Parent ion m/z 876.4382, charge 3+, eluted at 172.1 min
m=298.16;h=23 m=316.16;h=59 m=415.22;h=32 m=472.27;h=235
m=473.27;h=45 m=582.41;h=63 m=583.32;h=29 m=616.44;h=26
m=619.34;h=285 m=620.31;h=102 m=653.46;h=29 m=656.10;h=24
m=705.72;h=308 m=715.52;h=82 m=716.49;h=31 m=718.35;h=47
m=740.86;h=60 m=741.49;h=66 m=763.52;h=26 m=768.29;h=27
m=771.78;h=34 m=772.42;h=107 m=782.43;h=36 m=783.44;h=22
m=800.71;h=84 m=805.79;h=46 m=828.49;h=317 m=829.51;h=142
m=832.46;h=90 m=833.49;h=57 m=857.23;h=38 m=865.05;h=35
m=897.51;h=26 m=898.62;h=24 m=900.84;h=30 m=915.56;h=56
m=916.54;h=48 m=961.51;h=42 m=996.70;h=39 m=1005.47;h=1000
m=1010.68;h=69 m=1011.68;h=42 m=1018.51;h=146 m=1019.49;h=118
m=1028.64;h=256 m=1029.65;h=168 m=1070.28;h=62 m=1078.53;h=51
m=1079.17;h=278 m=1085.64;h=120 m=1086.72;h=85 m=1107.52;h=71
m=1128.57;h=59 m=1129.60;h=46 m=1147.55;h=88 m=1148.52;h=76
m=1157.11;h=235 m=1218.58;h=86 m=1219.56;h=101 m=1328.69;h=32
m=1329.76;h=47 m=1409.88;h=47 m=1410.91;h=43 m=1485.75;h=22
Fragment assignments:
mz,ion
316.16,y2
415.22,y3
472.27,y4
619.34,y5
718.35,y6
832.46,y7
961.51,y8
1018.51,y9
1147.55,y10
1218.58,y11
800.71,y15^2
616.44,b3
715.52,b4
828.49,b5
915.56,b6
1028.64,b7
1085.64,b8
1409.88,b11
705.72,b11^2
1005.47,b17^2
1078.53,b18^2
298.16,y2-18
897.51,b6-18
1010.68,b7-18
473.27,y4 M+1
620.31,y5 M+1
716.49,b4 M+1
829.51,b5 M+1
833.49,y7 M+1
1019.49,y9 M+1
1029.65,b7 M+1
1086.72,b8 M+1
1148.52,y10 M+1
1410.91,b11 M+1
Ranking:
1. [+229.1629]-EEQVISLGPQVAEGENVFGVC[+57.0215]H [0.99]
Modifications: a TMT 6/10/11-plex tag on the N-terminus and carbamidomethylation on C21
Chemical formula: C111[13C]4H180N29[15N]O38S
Monoisotopic mass: 2626.2900 Da
Mass error: +1.1 ppm
Protein: Small ribosomal subunit protein uS11 (RPS14, P62263)
Protein positions: 11-32
Species: Homo sapiens
Peptide ends: one end was not made by the enzyme

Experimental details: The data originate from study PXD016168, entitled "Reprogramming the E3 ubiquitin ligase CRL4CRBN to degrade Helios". The sample was obtained from Homo sapiens. Conditions of this sample: run type: fraction series; strain: Jurkat; material: cells; health: T-cell acute lymphoblastic leukemia cell line; time: 4 hours; tmt channels: vehicle (DMSO) x3, ALV1 1 µM, ALV2 1 µM; fraction: 15. Proteins were subjected to digestion with trypsin. Spectra from Orbitrap Fusion Lumos, fragmentation method CID. Fragments were measured at unit resolution, so match them within 0.5 m/z.